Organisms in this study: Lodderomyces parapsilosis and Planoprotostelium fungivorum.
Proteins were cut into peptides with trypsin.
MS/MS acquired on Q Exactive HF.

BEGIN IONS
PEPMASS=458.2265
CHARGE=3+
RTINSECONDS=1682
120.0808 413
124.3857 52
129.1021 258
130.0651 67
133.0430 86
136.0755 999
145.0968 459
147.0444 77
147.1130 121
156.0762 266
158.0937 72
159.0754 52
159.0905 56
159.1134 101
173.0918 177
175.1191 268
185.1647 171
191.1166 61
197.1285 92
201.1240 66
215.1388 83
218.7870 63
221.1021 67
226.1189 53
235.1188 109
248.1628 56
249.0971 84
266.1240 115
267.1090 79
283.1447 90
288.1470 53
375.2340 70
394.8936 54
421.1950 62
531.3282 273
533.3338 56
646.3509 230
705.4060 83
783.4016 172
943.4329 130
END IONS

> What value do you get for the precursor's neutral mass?
Result 1371.658 Da; calc: (m/z − 1.00728) × 3.

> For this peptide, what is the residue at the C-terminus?
R, that is, arginine.

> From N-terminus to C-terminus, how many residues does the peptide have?
Length: 13 residues.

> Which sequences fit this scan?
TAASVC[Carbamidomethyl]HDGVSLR
How sure: very high, 99%
Could also be: nothing close

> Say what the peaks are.
y(1) (175.1191); y(3) (375.2340); y(5) (531.3282); y(6) (646.3509); y(7) (783.4016); y(8) (943.4329); b(2) (173.0918); y(1)-NH3 (158.0937); b(3)-H2O (226.1189); a(2) (145.0968); immonium C(cam) (133.0430)